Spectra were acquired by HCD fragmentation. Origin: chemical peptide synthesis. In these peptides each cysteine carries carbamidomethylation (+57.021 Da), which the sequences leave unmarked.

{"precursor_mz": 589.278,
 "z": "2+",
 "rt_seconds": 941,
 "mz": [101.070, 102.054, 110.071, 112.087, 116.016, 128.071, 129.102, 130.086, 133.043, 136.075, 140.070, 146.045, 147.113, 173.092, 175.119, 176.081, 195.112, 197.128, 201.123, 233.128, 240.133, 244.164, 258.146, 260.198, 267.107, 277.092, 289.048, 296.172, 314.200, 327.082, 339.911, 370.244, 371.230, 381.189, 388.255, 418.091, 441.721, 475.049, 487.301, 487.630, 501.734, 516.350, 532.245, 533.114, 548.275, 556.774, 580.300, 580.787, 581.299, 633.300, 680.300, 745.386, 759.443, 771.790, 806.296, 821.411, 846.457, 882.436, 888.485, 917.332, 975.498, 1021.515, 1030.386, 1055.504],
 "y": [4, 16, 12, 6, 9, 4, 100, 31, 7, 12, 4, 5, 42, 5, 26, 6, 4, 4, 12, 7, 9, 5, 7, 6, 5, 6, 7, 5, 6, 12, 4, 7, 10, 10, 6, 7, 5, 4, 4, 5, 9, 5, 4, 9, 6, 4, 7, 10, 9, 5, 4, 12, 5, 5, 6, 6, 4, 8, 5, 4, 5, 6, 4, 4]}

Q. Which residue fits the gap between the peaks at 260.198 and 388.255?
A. The residue matching the gap of 128.057 is glutamine (Q), residue mass 128.059.

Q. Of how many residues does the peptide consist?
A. It has 9 residues.

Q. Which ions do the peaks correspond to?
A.
- y1, 147.113
- y2, 260.198
- y3, 388.255
- y4, 516.350
- y6, 759.443
- y7, 888.485
- y1-H2O, 129.102
- y1-NH3, 130.086
- y3-H2O, 370.244
- y3-NH3, 371.230
- y5-NH3^2, 314.200
- a1, 102.054
- immonium Q, 101.070
- immonium C(cam), 133.043

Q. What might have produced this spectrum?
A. {"ECEDQKQIK": "99%"}

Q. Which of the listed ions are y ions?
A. y1, y2, y3, y4, y6 and y7.

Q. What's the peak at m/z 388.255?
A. For m/z 388.255, the assignment is y3: the last 3 residues (QIK), charge 1+.